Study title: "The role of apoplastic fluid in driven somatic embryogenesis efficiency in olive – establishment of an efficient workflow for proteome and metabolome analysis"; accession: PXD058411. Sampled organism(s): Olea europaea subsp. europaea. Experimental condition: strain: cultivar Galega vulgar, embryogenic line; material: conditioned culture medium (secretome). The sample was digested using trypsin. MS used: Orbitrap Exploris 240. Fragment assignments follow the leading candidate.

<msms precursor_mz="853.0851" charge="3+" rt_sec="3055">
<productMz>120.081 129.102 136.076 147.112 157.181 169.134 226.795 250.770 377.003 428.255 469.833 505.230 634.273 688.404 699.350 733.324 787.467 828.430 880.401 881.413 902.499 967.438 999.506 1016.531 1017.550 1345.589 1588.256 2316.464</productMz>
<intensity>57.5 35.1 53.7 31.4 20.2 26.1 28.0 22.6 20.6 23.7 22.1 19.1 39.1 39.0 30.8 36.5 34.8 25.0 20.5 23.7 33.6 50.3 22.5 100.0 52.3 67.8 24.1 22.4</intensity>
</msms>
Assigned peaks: {"y1": 147.112, "y4": 505.230, "y5": 634.273, "y6": 733.324, "y7": 880.401, "y8": 967.438, "y12": 1345.589, "b4": 428.255, "b6": 688.404, "b7": 787.467, "b8": 902.499, "b9": 1016.531, "y1-H2O": 129.102, "b9-NH3": 999.506, "imm(F)": 120.081, "imm(Y)": 136.076}
Possible identities:
1. KADLLFVDNPVGTGYSFVEQDDK [0.99]
Theoretical neutral mass: 2556.2384 Da
Mass error: -1.9 ppm
Bonds covered: 12 of 22
Species: Olea europaea
Measured neutral mass: 2556.233 Da
Order taken from the database: K1-L4, L5-F6, P10-V11, G12-Y15, Q20-D22